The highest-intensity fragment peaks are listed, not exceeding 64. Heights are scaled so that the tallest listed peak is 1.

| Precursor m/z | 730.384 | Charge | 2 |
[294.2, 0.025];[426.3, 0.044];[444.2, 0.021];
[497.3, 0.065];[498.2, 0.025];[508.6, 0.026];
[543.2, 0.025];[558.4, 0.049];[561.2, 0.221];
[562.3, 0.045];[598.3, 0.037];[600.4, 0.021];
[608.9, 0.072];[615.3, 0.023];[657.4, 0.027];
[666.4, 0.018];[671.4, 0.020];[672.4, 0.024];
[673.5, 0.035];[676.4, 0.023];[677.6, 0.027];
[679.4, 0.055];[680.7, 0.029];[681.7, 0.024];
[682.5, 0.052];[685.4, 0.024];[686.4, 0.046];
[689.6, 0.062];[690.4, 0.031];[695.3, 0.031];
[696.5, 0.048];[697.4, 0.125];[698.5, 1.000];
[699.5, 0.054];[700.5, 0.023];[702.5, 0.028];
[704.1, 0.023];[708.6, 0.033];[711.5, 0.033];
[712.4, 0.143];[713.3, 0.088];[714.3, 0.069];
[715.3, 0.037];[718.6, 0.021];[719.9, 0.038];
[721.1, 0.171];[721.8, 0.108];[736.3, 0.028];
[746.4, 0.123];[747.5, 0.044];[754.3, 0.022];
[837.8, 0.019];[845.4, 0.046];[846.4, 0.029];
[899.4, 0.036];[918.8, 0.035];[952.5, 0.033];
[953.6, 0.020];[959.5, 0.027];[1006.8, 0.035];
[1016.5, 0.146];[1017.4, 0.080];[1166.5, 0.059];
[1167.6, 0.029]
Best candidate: GGETVGNVGKPAVM[Oxidation]K
Estimated probability: 99%
Modified residues: oxidation on M14
Formula: C61H106N18O21S
Theoretical neutral mass: 1458.7501 Da
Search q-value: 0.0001
Interpreted peaks:
[294.2, 0.025] [y(2)];[426.3, 0.044] [?];[444.2, 0.021] [b(5)];
[497.3, 0.065] [?];[498.2, 0.025] [?];[508.6, 0.026] [?];
[543.2, 0.025] [y(5)-H2O];[558.4, 0.049] [?];[561.2, 0.221] [y(5)];
[562.3, 0.045] [y(5) M+1];[598.3, 0.037] [?];[600.4, 0.021] [?];
[608.9, 0.072] [?];[615.3, 0.023] [b(7)];[657.4, 0.027] [?];
[666.4, 0.018] [?];[671.4, 0.020] [y(6)-H2O];[672.4, 0.024] [y(6)-NH3];
[673.5, 0.035] [?];[676.4, 0.023] [?];[677.6, 0.027] [?];
[679.4, 0.055] [?];[680.7, 0.029] [?];[681.7, 0.024] [?];
[682.5, 0.052] [?];[685.4, 0.024] [?];[686.4, 0.046] [?];
[689.6, 0.062] [?];[690.4, 0.031] [?];[695.3, 0.031] [?];
[696.5, 0.048] [?];[697.4, 0.125] [b(8)-NH3];[698.5, 1.000] [?];
[699.5, 0.054] [?];[700.5, 0.023] [?];[702.5, 0.028] [?];
[704.1, 0.023] [?];[708.6, 0.033] [?];[711.5, 0.033] [?];
[712.4, 0.143] [?];[713.3, 0.088] [?];[714.3, 0.069] [?];
[715.3, 0.037] [?];[718.6, 0.021] [?];[719.9, 0.038] [?];
[721.1, 0.171] [precursor-H2O++];[721.8, 0.108] [?];[736.3, 0.028] [?];
[746.4, 0.123] [y(7)];[747.5, 0.044] [y(7) M+1];[754.3, 0.022] [b(9)-NH3];
[837.8, 0.019] [?];[845.4, 0.046] [y(8)];[846.4, 0.029] [y(8) M+1];
[899.4, 0.036] [b(10)];[918.8, 0.035] [?];[952.5, 0.033] [?];
[953.6, 0.020] [?];[959.5, 0.027] [y(9)];[1006.8, 0.035] [?];
[1016.5, 0.146] [y(10)];[1017.4, 0.080] [y(10) M+1];[1166.5, 0.059] [b(13)];
[1167.6, 0.029] [b(13) M+1]

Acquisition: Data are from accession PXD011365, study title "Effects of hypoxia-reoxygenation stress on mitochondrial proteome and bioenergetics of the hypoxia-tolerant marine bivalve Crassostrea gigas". Species of origin: Magallana gigas. The sample: material: gill mitochondria; extract: phosphoprotein-enriched mitochondrial proteins. The peptides result from digestion with trypsin. The fragment scans are low resolution (about ±0.5 m/z).